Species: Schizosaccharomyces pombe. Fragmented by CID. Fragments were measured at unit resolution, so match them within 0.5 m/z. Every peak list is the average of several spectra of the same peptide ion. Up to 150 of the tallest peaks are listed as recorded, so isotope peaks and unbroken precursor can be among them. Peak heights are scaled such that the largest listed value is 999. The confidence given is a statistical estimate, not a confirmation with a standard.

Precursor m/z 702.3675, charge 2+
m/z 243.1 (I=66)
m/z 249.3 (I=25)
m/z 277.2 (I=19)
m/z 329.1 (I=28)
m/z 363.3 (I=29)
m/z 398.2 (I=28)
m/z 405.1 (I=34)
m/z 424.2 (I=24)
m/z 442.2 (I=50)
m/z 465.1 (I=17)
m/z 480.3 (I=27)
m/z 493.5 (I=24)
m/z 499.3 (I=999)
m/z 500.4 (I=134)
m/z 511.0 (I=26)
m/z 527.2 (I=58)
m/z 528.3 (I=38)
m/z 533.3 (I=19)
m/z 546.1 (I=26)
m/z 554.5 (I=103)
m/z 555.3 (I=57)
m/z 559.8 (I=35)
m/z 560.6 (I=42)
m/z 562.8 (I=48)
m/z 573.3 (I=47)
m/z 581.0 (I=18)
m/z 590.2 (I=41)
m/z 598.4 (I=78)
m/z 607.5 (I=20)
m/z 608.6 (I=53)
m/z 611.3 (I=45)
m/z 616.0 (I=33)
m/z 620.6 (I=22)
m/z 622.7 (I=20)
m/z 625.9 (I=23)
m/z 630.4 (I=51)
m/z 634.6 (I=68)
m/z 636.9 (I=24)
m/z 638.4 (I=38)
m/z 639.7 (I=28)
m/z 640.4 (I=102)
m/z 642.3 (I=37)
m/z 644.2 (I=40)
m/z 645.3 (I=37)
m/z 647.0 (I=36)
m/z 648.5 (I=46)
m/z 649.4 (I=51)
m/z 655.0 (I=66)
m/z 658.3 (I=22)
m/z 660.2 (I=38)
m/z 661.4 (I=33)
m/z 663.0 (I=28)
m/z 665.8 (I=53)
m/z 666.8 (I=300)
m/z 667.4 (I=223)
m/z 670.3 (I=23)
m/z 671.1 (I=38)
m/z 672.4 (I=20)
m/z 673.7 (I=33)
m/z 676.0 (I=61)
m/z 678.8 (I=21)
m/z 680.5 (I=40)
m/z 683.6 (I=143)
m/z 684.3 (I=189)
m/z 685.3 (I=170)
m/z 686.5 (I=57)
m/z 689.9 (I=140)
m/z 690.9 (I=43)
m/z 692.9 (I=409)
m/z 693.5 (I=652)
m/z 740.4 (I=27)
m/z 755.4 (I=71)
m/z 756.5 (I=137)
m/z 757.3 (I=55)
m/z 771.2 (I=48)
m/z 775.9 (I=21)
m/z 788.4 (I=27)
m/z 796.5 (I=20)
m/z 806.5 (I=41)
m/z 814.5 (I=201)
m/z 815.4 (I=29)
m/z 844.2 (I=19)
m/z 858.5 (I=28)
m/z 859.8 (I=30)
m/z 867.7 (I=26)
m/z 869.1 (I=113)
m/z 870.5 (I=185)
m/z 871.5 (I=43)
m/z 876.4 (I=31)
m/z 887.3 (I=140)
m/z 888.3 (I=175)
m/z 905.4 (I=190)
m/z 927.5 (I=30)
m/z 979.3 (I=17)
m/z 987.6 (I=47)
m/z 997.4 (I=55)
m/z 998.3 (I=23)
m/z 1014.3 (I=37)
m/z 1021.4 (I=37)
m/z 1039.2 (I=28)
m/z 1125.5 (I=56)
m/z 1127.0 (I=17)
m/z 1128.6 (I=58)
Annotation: 499.3 = y4; 598.4 = y5 +V; 814.5 = y7 +ES; 927.5 = y8 +L; 1128.6 = y10 +NS; 590.2 = b5; 905.4 = b8 +ESV; 667.4 = y6-H2O; 573.3 = b5-NH3; 788.4 = b7-H2O; 887.3 = b8-H2O; 693.5 = prec-H2O^2; 500.4 = y4 M+1; 815.4 = y7 M+1
Proposed peptide: QFNSLESVPVQR 99%
Backbone bonds with an ion: 5 of 11
Protein match: AP-3 complex subunit delta (apl5, Q9UTL8)
Residues: 677-688
Taxon: Schizosaccharomyces pombe